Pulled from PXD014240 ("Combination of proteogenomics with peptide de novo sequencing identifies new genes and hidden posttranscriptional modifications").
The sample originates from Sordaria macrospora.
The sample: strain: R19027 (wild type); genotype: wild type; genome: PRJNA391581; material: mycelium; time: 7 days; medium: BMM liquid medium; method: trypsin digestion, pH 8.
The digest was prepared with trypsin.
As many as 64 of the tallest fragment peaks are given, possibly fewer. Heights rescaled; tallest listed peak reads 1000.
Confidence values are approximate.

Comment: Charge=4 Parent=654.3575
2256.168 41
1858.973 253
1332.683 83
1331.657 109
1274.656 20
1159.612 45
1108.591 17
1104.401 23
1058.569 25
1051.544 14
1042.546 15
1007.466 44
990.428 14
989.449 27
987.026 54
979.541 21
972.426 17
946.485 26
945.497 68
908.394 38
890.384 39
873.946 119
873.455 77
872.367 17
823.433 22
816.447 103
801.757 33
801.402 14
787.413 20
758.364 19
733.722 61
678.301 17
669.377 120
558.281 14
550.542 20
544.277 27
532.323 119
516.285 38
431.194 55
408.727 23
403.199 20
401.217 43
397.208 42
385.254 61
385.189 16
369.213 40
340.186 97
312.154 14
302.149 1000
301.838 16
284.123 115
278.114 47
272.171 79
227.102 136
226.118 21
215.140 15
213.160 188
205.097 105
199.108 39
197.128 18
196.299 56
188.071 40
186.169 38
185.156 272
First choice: LVFGPEIITANKGDTLEFHFLPR
Probability: 0.99
Other candidates: none
Theoretical neutral mass: 2613.3955 Da; Precursor mass error: +2.1 ppm; Backbone bonds with an ion: 14 of 22; Protein: Extracellular serine-rich protein (SMACR_07157, A0A8S8ZQM1); Protein positions: 36-58; Precursor neutral mass: 2613.401 Da; Termini: one end was not made by the enzyme; Residues whose order the peaks leave open: L1-V2, F3-I7, T9-A10, N11-K12, P22-R23
Fragment ions:
m/z 213.160: b2+
m/z 272.171: y2+
m/z 284.123: internal-GPE
m/z 302.149: internal-FGP
m/z 340.186: internal-PEI
m/z 385.254: y3+
m/z 397.208: internal-GPEI
m/z 401.217: internal-VFGP
m/z 408.727: y6++
m/z 431.194: internal-FGPE
m/z 532.323: y4+
m/z 669.377: y5+
m/z 787.413: y13++
m/z 816.447: y6+
m/z 873.455: y15++
m/z 945.497: y7+
m/z 1042.546: y18-NH3++
m/z 1058.569: y8+
m/z 1159.612: y9+
m/z 1274.656: y10+
m/z 1331.657: y11+
m/z 1858.973: y16+